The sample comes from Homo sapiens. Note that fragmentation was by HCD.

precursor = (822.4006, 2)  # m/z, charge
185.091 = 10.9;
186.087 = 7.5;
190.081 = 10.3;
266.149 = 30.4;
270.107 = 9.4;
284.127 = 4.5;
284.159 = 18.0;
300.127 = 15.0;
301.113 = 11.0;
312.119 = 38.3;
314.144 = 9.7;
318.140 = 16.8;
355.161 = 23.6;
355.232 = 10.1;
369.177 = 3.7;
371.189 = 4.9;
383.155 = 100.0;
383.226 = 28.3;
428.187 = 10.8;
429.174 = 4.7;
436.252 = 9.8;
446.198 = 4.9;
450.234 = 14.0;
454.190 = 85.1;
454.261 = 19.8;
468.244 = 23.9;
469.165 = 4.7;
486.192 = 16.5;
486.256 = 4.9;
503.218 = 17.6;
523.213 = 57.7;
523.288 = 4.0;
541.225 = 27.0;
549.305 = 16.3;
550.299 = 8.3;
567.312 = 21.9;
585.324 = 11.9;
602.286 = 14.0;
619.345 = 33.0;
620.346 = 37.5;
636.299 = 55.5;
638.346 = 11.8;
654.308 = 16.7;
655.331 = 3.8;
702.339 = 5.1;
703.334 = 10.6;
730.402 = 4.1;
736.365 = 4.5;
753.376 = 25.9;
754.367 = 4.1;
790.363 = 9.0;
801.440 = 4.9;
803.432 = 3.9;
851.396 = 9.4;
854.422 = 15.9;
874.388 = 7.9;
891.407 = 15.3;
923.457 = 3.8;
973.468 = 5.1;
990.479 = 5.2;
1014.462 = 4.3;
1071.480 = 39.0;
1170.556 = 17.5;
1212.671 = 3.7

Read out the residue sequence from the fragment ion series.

Neutral mass 1642.787 Da (precursor m/z 822.4006, 2+).

Stepping through the y ions from the C-terminus, beginning from water plus a proton (19.018):
y2 190.081: +171.063 = a mass that would fit G + N
y3 318.140: +128.059 = Q
y4 446.198: +128.058 = Q
y5 503.218: +57.020 = G
y6 602.286: +99.068 = V
y7 703.334: +101.048 = T
y8 790.363: +87.029 = S
y9 891.407: +101.044 = T
y10 990.479: +99.072 = V
Intact peptide (MH+) less the final y ion: 653.31 = residues not identified by this step

The b ladder begins at 1.007 (a proton) and is read from the N-terminus:
b? 312.119: +311.112 = residues not identified by this step
b? 383.155: +71.036 = A
b? 454.190: +71.035 = A
b? 541.225: +87.035 = S
b? 654.308: +113.083 = L/I
b? 753.376: +99.068 = V
b? 854.422: +101.046 = T

These steps get as far as [311.112]AASLVTSTVGQQ[171.063], leaving the gaps open. Any L could be I.

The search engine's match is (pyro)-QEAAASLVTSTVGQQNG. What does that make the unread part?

(pyro)-QEA accounts for the 311.112 gap (calc. 311.112).
NG accounts for the 171.063 gap (calc. 171.064).
Calculated mass 1642.780 Da; observed 1642.787 Da.

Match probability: 90%
Fragment annotation:
383.155  b4+
454.190  b5+
523.213  b6-H2O+
636.299  b7-H2O+
312.119  b3+
541.225  b6+
753.376  b8+
355.161  a4+
503.218  y5+
318.140  y3+
654.308  b7+
486.192  y5-NH3+
854.422  b9+
891.407  y9+
300.127  y3-H2O+
602.286  y6+
301.113  y3-NH3+
428.187  y4-H2O+
703.334  y7+
190.081  y2+
314.144  int(GQQ)
790.363  y8+
874.388  y9-NH3+
186.087  int(GQ)
990.479  y10+
446.198  y4+
429.174  y4-NH3+
284.127  a3+